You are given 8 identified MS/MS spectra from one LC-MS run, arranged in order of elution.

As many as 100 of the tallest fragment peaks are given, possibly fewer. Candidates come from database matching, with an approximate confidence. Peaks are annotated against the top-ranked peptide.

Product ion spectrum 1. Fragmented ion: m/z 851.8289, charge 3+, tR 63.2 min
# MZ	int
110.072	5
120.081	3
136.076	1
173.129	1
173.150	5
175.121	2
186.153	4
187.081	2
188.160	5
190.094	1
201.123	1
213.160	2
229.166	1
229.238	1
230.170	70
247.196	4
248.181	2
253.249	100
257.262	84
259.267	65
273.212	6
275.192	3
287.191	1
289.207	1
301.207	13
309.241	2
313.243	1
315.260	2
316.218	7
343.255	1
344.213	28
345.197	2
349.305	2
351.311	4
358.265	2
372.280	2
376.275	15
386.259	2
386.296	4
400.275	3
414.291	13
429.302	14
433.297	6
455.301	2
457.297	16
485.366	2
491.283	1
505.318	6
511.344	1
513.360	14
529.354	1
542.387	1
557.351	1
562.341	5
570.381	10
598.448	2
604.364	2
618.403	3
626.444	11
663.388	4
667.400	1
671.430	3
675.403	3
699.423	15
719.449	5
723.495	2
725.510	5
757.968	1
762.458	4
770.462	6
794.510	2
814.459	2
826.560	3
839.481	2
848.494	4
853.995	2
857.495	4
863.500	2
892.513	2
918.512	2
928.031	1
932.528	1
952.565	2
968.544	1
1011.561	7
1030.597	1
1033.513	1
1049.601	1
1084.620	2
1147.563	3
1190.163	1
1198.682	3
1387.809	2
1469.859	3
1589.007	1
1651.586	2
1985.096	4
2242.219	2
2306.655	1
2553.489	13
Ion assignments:
376.275  y1 +K(tmt)
505.318  y2 +E
618.403  y3 +I
719.449  y4 +T
848.494  y5 +E
1011.561  y6 +Y
1469.859  y8 +TK(tmt)
892.513  y11++ +SLN
928.031  y12++ +A
344.213  b1 +(tmt)-N
457.297  b2 +I
570.381  b3 +L
699.423  b4 +E
770.462  b5 +A
857.495  b6 +S
1084.620  b8 +LN
968.544  b13++
358.265  y1-H2O
839.481  b6-H2O
952.565  b7-H2O
316.218  a1
429.302  a2
542.387  a3
671.430  a4
2553.489  precursor
136.076  imm. Y
230.170  cleaved tag
Top hit: (tmt)-NILEASLNTK(tmt)YETIEK(tmt), probability 99%
Theoretical neutral mass: 2552.4670 Da
Error: -0.8 ppm
Observed mass: 2552.465 Da

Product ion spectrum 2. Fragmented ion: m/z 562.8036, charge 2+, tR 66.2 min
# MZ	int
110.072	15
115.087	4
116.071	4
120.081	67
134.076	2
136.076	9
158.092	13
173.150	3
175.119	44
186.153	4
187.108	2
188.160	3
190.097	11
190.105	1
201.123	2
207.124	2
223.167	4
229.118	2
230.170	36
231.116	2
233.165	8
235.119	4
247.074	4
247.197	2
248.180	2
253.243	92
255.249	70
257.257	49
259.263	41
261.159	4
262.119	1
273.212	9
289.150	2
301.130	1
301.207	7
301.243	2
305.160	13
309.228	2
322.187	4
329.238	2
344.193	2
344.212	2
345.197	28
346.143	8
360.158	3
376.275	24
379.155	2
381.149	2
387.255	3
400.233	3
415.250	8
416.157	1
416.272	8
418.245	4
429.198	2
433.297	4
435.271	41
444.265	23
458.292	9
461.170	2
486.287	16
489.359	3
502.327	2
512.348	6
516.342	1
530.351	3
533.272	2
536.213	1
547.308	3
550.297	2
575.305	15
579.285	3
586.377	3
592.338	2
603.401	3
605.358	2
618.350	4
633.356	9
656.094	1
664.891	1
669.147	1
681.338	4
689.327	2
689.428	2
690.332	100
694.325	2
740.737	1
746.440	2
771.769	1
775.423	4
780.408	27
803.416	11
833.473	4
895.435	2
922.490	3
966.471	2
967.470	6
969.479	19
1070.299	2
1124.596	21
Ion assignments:
175.119  y1 +R
322.187  y2 +F
435.271  y3 +L
550.297  y4 +D
681.338  y5 +M
780.408  y6 +V
345.197  b1 +(tmt)-D
444.265  b2 +V
575.305  b3 +M
690.332  b4 +D
803.416  b5 +L
158.092  y1-NH3
305.160  y2-NH3
418.245  y3-NH3
533.272  y4-NH3
416.272  a2
547.308  a3
775.423  a5
1124.596  precursor
346.143  internal VMD
360.158  internal MDL
120.081  imm. F
230.170  cleaved tag
Top hit: (tmt)-DVMDLFR, probability 99%
Theoretical neutral mass: 1123.5899 Da
Error: +2.5 ppm
Observed mass: 1123.593 Da

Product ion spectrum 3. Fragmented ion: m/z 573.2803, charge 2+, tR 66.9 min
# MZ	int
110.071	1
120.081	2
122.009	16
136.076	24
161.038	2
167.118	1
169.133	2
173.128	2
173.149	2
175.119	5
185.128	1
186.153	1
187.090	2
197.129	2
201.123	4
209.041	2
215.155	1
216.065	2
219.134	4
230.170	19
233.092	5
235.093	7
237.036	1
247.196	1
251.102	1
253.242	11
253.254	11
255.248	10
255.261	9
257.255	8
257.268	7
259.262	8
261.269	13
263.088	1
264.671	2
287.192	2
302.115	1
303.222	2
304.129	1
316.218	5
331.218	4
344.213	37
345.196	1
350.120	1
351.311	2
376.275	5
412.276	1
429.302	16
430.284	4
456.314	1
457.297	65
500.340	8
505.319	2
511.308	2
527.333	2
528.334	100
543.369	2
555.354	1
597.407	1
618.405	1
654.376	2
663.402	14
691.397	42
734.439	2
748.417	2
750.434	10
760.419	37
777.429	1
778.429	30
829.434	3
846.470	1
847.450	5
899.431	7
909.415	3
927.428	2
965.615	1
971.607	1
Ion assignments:
219.134  y2 +LS
344.213  b1 +[+229.1629]-N
457.297  b2 +L
528.334  b3 +A
691.397  b4 +Y
778.429  b5 +S
927.428  b6 +C[+45.9877]
201.123  y2-H2O
350.120  y3-H2O
511.308  b3-NH3
760.419  b5-H2O
909.415  b6-H2O
316.218  a1
429.302  a2
500.340  a3
663.402  a4
750.434  a5
899.431  a6
185.128  internal LA
209.041  internal SC[+45.9877]-CO
233.092  internal YS-H2O
235.093  internal C[+45.9877]L-CO
237.036  internal SC[+45.9877]
251.102  internal YS
263.088  internal C[+45.9877]L
136.076  imm. Y
230.170  cleaved tag
Top hit: [+229.1629]-NLAYSC[+45.9877]LS, probability 90%
Observed mass: 1144.546 Da

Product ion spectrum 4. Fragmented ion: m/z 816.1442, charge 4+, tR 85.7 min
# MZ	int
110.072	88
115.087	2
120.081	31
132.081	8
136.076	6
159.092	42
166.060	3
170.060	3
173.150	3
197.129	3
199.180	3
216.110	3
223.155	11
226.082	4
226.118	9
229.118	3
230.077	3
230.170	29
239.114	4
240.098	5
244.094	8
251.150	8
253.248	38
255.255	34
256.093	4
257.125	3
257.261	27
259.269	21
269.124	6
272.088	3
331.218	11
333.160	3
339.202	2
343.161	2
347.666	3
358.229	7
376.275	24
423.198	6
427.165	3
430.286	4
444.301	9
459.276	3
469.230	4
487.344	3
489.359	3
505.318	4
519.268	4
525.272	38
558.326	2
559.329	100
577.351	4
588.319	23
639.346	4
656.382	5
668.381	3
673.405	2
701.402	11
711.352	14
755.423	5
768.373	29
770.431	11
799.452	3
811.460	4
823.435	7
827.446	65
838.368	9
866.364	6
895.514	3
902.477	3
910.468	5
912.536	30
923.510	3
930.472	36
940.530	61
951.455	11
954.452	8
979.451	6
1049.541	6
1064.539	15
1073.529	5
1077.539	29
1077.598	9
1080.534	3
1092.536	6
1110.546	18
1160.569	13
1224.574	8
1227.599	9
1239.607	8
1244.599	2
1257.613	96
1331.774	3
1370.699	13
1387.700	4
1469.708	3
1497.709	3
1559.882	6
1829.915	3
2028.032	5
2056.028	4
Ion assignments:
376.275  y1 +K[+229.1629]
525.272  y2 +C[+45.9877]
711.352  y3 +W
768.373  y4 +G
954.452  y5 +W
358.229  b1 +[+229.1629]-Q
459.276  b2 +T
588.319  b3 +E
701.402  b4 +I
930.472  b6 +DN
1077.539  b7 +F
1224.574  b8 +M[+15.9949]
347.666  y3-NH3++
1160.569  b8-CH4SO
1387.700  b10-CH4SO
673.405  a4
902.477  a6
1049.541  a7
343.161  internal IDN
120.081  imm. F
159.092  imm. W
230.170  cleaved tag
Top hit: [+229.1629]-QTEIDNFM[+15.9949]VQQLDGTVNEWGWC[+45.9877]K[+229.1629], probability 90%
Observed mass: 3260.548 Da

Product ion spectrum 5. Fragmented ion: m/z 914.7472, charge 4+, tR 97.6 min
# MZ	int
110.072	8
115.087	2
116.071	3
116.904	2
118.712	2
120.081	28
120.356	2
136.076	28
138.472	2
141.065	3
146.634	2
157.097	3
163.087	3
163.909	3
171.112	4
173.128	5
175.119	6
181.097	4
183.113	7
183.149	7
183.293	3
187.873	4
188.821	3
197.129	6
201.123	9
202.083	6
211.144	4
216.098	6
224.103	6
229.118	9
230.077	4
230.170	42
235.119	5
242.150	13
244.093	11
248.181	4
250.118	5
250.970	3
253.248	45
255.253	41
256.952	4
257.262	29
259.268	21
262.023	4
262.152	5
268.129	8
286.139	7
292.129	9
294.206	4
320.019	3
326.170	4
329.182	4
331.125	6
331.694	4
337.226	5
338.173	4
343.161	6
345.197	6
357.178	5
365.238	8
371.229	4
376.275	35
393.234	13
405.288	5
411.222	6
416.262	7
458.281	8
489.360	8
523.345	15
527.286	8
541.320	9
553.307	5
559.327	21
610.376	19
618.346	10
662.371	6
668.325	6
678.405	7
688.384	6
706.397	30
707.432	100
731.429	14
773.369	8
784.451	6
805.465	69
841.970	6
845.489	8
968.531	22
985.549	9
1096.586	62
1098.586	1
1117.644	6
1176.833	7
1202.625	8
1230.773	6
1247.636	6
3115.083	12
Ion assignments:
376.275  y1 +K(tmt)
523.345  y2 +F
610.376  y3 +S
707.432  y4 +P
345.197  b1 +(tmt)-D
458.281  b2 +I
559.327  b3 +T
706.397  b4 +F
805.465  b5 +V
968.531  b6 +Y
1096.586  b7 +Q
541.320  b3-H2O
688.384  b4-H2O
678.405  a4
157.097  internal VG
173.128  internal SI-CO
183.113  internal SI-H2O
183.149  internal IP-CO
201.123  internal SI
202.083  internal SN
211.144  internal IP
216.098  internal NE-CO
229.118  internal ID
230.077  internal GDG
242.150  internal IQ
244.093  internal NE
268.129  internal PTS-H2O
286.139  internal PTS
292.129  internal YQ
329.182  internal SIQ
331.125  internal SNE
357.178  internal NEI
527.286  internal PTSIQ
120.081  imm. F
136.076  imm. Y
230.170  cleaved tag
Top hit: (tmt)-DITFVYQPTSIQILSNEIDVGDGTIPSFK(tmt), probability 90%
Theoretical neutral mass: 3654.9438 Da
Error: +4.3 ppm
Observed mass: 3654.960 Da

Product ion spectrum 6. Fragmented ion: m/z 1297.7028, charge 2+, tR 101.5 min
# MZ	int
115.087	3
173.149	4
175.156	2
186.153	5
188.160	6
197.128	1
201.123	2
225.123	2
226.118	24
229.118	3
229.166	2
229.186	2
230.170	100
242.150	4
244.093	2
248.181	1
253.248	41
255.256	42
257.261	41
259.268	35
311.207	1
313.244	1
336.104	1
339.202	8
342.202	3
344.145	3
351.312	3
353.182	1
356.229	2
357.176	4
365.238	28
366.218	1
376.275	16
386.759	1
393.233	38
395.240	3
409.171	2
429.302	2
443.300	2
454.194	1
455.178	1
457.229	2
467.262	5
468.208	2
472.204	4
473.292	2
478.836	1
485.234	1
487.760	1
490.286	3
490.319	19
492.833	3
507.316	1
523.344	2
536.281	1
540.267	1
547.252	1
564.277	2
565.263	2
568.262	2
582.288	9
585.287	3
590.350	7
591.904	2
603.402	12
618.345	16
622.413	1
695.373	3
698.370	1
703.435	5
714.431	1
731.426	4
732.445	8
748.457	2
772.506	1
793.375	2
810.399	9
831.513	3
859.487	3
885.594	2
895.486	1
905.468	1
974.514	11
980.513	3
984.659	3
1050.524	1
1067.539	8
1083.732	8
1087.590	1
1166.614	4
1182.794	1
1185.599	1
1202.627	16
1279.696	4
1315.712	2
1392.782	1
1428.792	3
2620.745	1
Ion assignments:
376.275  y1 +K[+229.1629]
490.319  y2 +N
603.402  y3 +I
732.445  y4 +E
831.513  y5 +V
980.513  y6 +C[+45.9877]
1067.539  y7 +S
1166.614  y8 +V
1279.696  y9 +L
1392.782  y10 +I
393.233  b1 +[+229.1629]-Y
490.286  b2 +P
618.345  b3 +Q
731.426  b4 +L
859.487  b5 +Q
974.514  b6 +D
1087.590  b7 +L
1202.627  b8 +D
1315.712  b9 +I
1428.792  b10 +L
473.292  y2-NH3
714.431  y4-H2O
1050.524  y7-NH3
1185.599  b8-NH3
365.238  a1
590.350  a3
703.435  a4
336.104  internal VSC[+45.9877]
339.202  internal PQL
342.202  internal LDI
344.145  internal DLD
357.176  internal LQD
457.229  internal DLDI
467.262  internal PQLQ
472.204  internal QDLD
485.234  internal QLQD
582.288  internal PQLQD
695.373  internal PQLQDL
230.170  cleaved tag
Top hit: [+229.1629]-YPQLQDLDILVSC[+45.9877]VEINK[+229.1629], probability 90%
Observed mass: 2593.391 Da
Another precursor seems to contribute: (tmt)-K(tmt)GQLVVVPQNFVVAEQAGEEEGLEYVVFK(tmt) (3+), giving y2 523.344, y3 622.413, b3 772.506, b4 885.594, b5 984.659, b6 1083.732, b7 1182.794

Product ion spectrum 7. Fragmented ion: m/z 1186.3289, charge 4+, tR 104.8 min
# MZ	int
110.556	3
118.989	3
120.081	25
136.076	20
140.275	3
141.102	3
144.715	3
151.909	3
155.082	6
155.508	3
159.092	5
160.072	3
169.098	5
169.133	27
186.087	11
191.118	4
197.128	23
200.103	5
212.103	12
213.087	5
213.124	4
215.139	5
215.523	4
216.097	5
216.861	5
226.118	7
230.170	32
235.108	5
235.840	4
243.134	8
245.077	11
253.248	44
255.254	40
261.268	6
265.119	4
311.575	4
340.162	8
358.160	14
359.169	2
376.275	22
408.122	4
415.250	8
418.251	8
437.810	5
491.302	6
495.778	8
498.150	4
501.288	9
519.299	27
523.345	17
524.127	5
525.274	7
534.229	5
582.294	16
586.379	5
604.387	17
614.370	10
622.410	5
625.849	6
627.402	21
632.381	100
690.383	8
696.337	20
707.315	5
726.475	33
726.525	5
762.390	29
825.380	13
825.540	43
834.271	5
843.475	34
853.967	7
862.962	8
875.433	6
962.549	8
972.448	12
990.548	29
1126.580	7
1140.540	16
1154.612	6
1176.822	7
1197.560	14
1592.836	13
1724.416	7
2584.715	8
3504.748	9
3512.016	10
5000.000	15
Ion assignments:
376.275  y1 +K[+229.1629]
525.274  y2 +C[+45.9877]
582.294  y3 +G
696.337  y4 +N
825.380  y5 +E
972.448  y6 +F
1140.540  y8 +PA
1197.560  y9 +G
418.251  b2 +[+229.1629]-TS
519.299  b3 +T
632.381  b4 +L
843.475  b6 +PN
990.548  b7 +F
340.162  y4-NH3++
1126.580  y19-H2O++
501.288  b3-H2O
614.370  b4-H2O
491.302  a3
604.387  a4
962.549  a7
226.118  internal GPA
358.160  internal IDE
359.169  internal PNF
707.315  internal PNFYGQ
120.081  imm. F
136.076  imm. Y
230.170  cleaved tag
Top hit: [+229.1629]-TSTLPNFYGQNAFETSQIDELLEYAPVLSSGPAFENGC[+45.9877]K[+229.1629], probability 90%
Observed mass: 4741.286 Da

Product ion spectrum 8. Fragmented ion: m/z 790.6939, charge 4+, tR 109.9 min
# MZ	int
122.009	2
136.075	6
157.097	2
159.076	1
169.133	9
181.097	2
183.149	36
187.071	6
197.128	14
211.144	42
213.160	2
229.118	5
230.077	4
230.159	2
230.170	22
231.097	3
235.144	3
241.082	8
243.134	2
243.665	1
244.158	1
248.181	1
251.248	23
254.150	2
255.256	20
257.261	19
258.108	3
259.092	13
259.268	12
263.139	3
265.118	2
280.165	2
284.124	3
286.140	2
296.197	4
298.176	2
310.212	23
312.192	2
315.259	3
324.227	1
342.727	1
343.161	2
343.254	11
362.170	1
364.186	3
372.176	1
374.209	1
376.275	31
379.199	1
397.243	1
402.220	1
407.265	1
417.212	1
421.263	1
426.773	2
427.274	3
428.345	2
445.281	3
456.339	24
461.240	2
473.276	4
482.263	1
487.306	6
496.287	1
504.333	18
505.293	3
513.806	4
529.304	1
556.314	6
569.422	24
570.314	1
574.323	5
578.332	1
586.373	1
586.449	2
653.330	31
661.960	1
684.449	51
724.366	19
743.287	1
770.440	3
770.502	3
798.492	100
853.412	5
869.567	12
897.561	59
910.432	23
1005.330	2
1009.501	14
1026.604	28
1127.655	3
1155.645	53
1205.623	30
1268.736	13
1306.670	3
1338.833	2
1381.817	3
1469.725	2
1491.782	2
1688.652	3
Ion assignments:
376.275  y1 +K[+229.1629]
504.333  y2 +Q
653.330  y3 +C[+45.9877]
724.366  y4 +A
853.412  y5 +E
910.432  y6 +G
1009.501  y7 +V
1205.623  y9 +PV
1306.670  y10 +T
1469.725  y11 +Y
343.254  b1 +[+229.1629]-L
456.339  b2 +L
569.422  b3 +I
684.449  b4 +D
798.492  b5 +N
897.561  b6 +V
1026.604  b7 +E
1155.645  b8 +E
1268.736  b9 +L
1381.817  b10 +L
487.306  y2-NH3
244.158  y2-NH3++
315.259  a1
428.345  a2
770.502  a5
869.567  a6
1127.655  a8
157.097  internal VG
159.076  internal GE-CO
169.133  internal PV-CO
183.149  internal LP-CO
187.071  internal GE
197.128  internal PV
211.144  internal LP
213.160  internal IV
229.118  internal ID
230.077  internal DN
231.097  internal EE-CO
235.144  internal VY-CO
241.082  internal EE-H2O
243.134  internal EL
258.108  internal GEA
259.092  internal EE
263.139  internal VY
265.118  internal YT
280.165  internal TPV-H2O
286.140  internal VGE
296.197  internal PVV
298.176  internal TPV
310.212  internal PIV
324.227  internal LLP
343.161  internal IDN
362.170  internal YTP
364.186  internal VYT
372.176  internal EEL
397.243  internal TPVV
461.240  internal VYTP
473.276  internal PIVY
482.263  internal PVVGE
574.323  internal PIVYT
136.075  imm. Y
230.170  cleaved tag
Top hit: [+229.1629]-LLIDNVEELLPIVYTPVVGEAC[+45.9877]QK[+229.1629], probability 90%
Observed mass: 3158.746 Da

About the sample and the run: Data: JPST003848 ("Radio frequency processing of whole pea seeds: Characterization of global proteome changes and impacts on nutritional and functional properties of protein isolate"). Sample species: Lathyrus oleraceus subsp. oleraceus. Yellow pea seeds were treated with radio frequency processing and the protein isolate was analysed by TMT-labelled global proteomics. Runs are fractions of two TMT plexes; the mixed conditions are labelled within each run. The sample: material: seed protein isolate. Protein cleavage by trypsin. Instrument of acquisition: Q Exactive.